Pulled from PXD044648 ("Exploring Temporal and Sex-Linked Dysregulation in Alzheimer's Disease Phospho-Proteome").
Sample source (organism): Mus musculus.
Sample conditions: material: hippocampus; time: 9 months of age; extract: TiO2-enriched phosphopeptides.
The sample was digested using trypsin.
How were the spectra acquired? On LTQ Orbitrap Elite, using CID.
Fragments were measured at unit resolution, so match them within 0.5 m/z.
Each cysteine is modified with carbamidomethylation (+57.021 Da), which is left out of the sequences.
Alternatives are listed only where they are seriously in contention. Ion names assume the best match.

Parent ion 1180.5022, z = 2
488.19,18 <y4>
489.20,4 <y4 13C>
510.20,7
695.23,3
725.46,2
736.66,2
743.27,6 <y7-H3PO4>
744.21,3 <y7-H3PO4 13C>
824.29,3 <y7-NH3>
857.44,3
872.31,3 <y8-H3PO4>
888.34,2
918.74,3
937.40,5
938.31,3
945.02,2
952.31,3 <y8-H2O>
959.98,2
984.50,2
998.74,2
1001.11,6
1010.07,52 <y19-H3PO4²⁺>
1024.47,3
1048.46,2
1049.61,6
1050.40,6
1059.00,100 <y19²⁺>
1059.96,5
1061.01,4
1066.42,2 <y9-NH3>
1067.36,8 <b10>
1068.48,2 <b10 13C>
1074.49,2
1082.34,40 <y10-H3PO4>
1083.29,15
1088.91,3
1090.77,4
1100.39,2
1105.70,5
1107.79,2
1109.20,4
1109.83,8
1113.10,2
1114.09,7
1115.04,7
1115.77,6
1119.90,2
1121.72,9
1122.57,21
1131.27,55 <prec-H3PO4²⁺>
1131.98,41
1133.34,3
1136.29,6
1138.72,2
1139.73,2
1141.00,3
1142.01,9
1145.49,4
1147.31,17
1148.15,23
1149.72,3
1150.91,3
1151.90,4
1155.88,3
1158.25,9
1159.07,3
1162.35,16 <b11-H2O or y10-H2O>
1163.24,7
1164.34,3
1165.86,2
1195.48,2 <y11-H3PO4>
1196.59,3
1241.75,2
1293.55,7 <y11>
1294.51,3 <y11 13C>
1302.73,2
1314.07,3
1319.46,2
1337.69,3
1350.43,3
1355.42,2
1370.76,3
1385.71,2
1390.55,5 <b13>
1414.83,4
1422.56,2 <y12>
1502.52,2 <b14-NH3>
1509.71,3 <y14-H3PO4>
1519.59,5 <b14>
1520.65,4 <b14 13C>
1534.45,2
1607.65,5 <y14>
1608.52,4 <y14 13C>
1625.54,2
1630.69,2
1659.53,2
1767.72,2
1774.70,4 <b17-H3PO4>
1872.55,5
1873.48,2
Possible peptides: {"DQPPEADGQELPLEAS(+79.97)DPESR": "95%"}
Calculated mass: 2358.9853 Da; Error: +1.9 ppm; Bond coverage: 7 of 20; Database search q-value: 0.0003; Measured neutral mass: 2358.990 Da; Stretches of unproven order: D1-Q2, P3-D7, G8-Q9, L11-L13, A15-D17, P18-R21